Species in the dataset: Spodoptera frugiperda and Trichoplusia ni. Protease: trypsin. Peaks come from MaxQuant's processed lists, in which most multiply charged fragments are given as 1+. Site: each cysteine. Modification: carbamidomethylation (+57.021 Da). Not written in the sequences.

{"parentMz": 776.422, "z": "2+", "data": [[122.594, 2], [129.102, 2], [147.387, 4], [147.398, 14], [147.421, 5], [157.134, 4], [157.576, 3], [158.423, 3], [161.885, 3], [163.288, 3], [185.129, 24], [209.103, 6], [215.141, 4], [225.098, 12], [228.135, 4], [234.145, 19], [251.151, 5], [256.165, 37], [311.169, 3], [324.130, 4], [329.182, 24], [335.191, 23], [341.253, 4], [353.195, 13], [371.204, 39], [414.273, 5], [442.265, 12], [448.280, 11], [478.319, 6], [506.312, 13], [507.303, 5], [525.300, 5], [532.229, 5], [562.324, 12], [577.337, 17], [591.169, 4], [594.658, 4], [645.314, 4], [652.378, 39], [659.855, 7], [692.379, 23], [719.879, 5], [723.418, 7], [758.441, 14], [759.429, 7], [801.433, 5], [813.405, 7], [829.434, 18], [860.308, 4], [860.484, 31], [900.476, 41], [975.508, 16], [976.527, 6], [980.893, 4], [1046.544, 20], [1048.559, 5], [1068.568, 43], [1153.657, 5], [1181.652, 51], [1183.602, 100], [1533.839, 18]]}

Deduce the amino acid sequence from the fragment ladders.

Precursor m/z = 776.422, charge = 2+, neutral mass = 1550.829 Da.

Beginning at water plus a proton (19.018), read the y ions from the C-terminus:
y2 234.145: +215.127 = a gap, perhaps K + S
y3 371.204: +137.059 = H
y? 652.378: +281.174 = residues left unassigned
y? 723.418: +71.040 = A
y? 860.484: +137.066 = H
y? 975.508: +115.024 = D
y? 1046.544: +71.036 = A
y? 1183.602: +137.058 = H
MH+ exceeds the last y ion by 368.23, corresponding to residues left unassigned

The b series is read from the N-terminus and starts from a proton (1.007):
b2 185.129: +184.122 = a gap, perhaps A + L/I
b3 256.165: +71.036 = A
b5 506.312: +250.147 = a gap, perhaps H + L/I
b6 577.337: +71.025 = A
b7 692.379: +115.042 = D
b8 829.434: +137.055 = H
b9 900.476: +71.042 = A
b11 1068.568: +168.092 = a gap, perhaps A + P
b12 1181.652: +113.084 = L/I
Final b -> MH+ less water: 352.17 = residues left unassigned

From b 256.165, y 1183.602 and the neutral mass: 113.08 = L/I

That gives [184.122 Da]ALHADHA[168.092 Da]LH[215.127 Da]; these steps do not settle the rest. Each L may be isoleucine.

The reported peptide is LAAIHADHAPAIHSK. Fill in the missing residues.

LA accounts for the 184.122 gap (calc. 184.121).
PA accounts for the 168.092 gap (calc. 168.090).
SK accounts for the 215.127 gap (calc. 215.127).
The whole peptide comes to 1550.832 Da, against 1550.829 measured.

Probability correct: 99%
Peaks accounted for: y2 at 234.145; y3 at 371.204; y6 at 652.378; y7 at 723.418; y8 at 860.484; y9 at 975.508; y10 at 1046.544; y11 at 1183.602; y14^2 at 719.879; b2 at 185.129; b3 at 256.165; b5 at 506.312; b6 at 577.337; b7 at 692.379; b8 at 829.434; b9 at 900.476; b11 at 1068.568; b12 at 1181.652; b13^2 at 659.855; y1-H2O at 129.102; y3-H2O at 353.195; a2 at 157.134; a5 at 478.319; a12 at 1153.657; internal-HA at 209.103; internal-HS at 225.098; internal-IH at 251.151; internal-HAD at 324.130